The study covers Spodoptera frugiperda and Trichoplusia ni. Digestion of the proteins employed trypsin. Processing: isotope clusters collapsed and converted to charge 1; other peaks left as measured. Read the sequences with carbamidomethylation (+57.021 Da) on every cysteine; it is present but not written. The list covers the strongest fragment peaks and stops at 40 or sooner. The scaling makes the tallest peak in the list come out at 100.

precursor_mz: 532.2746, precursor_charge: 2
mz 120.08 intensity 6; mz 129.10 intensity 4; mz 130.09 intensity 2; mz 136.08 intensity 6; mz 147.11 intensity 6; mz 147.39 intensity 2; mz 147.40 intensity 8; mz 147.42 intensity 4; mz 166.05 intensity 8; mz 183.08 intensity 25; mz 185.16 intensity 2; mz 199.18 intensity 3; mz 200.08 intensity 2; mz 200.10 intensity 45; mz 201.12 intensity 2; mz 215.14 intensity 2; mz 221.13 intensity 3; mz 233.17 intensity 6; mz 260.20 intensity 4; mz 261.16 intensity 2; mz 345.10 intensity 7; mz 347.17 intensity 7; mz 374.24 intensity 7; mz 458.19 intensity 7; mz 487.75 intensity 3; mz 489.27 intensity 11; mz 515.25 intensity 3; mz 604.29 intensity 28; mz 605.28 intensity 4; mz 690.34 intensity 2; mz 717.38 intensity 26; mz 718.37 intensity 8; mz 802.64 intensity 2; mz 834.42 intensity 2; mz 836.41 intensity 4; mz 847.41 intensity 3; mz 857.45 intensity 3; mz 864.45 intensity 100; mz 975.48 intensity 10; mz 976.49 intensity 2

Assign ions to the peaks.
147.11: y1 | 260.20: y2 | 374.24: y3 | 489.27: y4 | 604.29: y5 | 717.38: y6 | 864.45: y7 | 200.10: b2 | 347.17: b3 | 129.10: y1-18 | 130.09: y1-17 | 847.41: y7-17 | 975.48: y8-17 | 487.75: y8-18(2+) | 183.08: b2-17 | 345.10: internal DDN | 458.19: internal IDDN | 120.08: imm(F)

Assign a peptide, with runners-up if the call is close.
AQFIDDNLK [very high, 99%]

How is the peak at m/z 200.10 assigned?
m/z 200.10: b2, the first 2 residues (AQ), charge 1+.

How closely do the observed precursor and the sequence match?
Computed m/z 532.2746, giving +0.1 ppm error.